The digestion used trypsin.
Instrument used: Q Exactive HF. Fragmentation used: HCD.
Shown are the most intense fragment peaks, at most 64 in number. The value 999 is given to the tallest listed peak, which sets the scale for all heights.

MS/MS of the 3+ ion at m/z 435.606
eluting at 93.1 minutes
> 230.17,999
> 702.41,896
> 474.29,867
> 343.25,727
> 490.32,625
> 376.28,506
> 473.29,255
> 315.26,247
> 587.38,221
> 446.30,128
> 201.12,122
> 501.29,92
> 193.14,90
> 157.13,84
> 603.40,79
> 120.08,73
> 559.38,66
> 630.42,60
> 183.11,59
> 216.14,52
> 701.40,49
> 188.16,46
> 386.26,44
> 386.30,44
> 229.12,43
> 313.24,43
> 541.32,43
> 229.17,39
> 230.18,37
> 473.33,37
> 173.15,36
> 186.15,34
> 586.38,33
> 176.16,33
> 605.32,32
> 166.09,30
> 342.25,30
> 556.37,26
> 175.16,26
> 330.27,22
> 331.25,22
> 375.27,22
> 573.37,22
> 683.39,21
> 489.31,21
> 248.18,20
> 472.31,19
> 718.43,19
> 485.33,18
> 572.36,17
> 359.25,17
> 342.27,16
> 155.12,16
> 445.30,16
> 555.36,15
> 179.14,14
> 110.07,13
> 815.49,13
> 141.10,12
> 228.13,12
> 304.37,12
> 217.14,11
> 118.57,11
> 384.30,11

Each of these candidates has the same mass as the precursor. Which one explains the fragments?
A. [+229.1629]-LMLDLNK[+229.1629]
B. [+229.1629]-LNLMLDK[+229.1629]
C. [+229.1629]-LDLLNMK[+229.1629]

Option A: [+229.1629]-LMLDLNK[+229.1629]. The b and y ions that match come to 9 for A, 2 for B and 2 for C.

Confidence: 0.99
Fragment annotation:
internal LD-28: 201.12
internal LN: 228.13
internal LD: 229.12
tag ion: 230.17
a1: 315.26
b1: 343.25
y1-17: 359.25
y1: 376.28
a2: 446.30
y2-18: 472.31
y2-17: 473.29
b2: 474.29
y2: 490.32
a3: 559.38
y3-17: 586.38
b3: 587.38
y3: 603.40
y4-17: 701.40
b4: 702.41
y4: 718.43
b5: 815.49